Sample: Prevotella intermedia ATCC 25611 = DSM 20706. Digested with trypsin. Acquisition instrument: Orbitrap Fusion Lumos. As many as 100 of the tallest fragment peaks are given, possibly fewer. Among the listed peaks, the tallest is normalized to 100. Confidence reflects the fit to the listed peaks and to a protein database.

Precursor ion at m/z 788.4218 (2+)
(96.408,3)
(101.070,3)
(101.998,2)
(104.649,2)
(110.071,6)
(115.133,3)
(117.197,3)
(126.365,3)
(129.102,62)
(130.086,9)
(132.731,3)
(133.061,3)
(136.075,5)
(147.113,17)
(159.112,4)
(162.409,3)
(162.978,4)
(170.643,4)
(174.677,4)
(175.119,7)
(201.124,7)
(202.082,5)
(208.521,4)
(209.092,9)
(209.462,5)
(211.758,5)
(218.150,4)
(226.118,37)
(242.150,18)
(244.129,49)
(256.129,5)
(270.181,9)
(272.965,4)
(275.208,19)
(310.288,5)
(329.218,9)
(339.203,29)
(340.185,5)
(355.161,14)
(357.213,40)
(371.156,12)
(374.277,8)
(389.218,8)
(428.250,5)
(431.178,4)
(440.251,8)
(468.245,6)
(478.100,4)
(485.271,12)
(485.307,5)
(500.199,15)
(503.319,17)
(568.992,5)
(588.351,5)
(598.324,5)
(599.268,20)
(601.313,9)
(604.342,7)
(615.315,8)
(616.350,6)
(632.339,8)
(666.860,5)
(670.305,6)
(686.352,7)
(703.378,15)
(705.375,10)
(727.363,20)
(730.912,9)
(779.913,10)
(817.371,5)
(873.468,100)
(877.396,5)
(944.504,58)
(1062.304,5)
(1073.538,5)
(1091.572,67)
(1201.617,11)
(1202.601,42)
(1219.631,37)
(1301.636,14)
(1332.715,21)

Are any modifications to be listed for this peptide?
Negative.

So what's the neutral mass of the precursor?
From (m/z − 1.00728) × 2 we get 1574.829 Da.

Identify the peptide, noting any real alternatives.
DKIQFAPASDEVKK
Conf.: 99%

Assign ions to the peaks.
immonium Q	101.07
y1-H2O+	129.10
y1-NH3+	130.09
y1+	147.11
b2-H2O+	226.12
internal IQ	242.15
b2+	244.13
internal PAS	256.13
y2+	275.21
a3+	329.22
b3-H2O+	339.20
b3-NH3+	340.19
b3+	357.21
internal PASD	371.16
y3+	374.28
internal IQF	389.22
internal SDEV	431.18
b4-NH3+	468.25
b4+	485.27
y4-H2O+	485.31
internal PASDE	500.20
y4+	503.32
internal PASDEV	599.27
y5-NH3+	601.31
a5+	604.34
b5-NH3+	615.32
b5+	632.34
y12++	666.86
b6-NH3+	686.35
b6+	703.38
y6+	705.38
y13++	730.91
prec-NH3++	779.91
y8+	873.47
y9+	944.50
y10+	1091.57
y11-H2O+	1201.62
y11-NH3+	1202.60
y11+	1219.63
b12+	1301.64
y12+	1332.72

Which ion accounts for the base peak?
At m/z 873.468 the ion is y8+, which denotes the last 8 residues (PASDEVKK), charge 1+.

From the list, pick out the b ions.
b2, b3, b4, b5, b6 and b12.

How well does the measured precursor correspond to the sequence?
A theoretical m/z of 788.4225 puts the error at -0.9 ppm.